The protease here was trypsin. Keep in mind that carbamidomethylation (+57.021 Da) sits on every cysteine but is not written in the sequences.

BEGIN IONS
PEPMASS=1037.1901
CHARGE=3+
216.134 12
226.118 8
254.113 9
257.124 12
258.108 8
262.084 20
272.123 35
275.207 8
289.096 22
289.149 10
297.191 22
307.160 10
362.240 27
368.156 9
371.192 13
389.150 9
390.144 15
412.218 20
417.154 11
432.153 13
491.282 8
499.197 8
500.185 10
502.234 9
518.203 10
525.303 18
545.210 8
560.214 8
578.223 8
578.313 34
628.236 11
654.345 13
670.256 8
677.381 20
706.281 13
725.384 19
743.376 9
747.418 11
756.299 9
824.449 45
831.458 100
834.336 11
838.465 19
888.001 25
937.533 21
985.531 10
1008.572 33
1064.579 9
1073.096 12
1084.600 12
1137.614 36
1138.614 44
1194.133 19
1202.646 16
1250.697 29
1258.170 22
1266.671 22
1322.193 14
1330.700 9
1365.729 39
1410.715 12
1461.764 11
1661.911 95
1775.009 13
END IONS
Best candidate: STTCQQQMQELLPAKDIEALFVSESKK, confident
Precursor mass error: +0.4 ppm | Intensity explained: 83% | Backbone bonds with an ion: 20 of 26 | Residues the ladder does not order: S1-T3, Q9-L11, P13-A14
Labelled peaks: 216.13: internal-SK | 257.12: internal-QQ | 258.11: internal-QE | 262.08: internal-TC | 272.12: b3-H2O | 275.21: y2 | 289.10: internal-CQ | 297.19: internal-PAK | 362.24: y3 | 371.19: internal-QEL | 389.15: internal-MQE | 390.14: internal-TCQ | 412.22: internal-PAKD | 417.15: internal-CQQ | 432.15: b4-H2O | 491.28: y4 | 502.23: internal-MQEL | 518.20: internal-TCQQ | 525.30: internal-PAKDI | 545.21: internal-CQQQ | 560.21: b5-H2O | 578.22: b5 | 578.31: y5 | 654.35: internal-PAKDIE | 677.38: y6 | 706.28: b6 | 747.42: y13(2+) | 824.45: y7 | 831.46: y15(2+) | 834.34: b7 | 888.00: y16(2+) | 937.53: y8 | 1008.57: y9 | 1064.58: y19-NH3(2+) | 1073.10: y19(2+) | 1137.61: y10 | 1138.61: y20(2+) | 1194.13: y21-NH3(2+) | 1202.65: y21(2+) | 1250.70: y11 | 1266.67: y22(2+) | 1322.19: y23-NH3(2+) | 1330.70: y23(2+) | 1365.73: y12 | 1410.72: y24(2+) | 1661.91: y15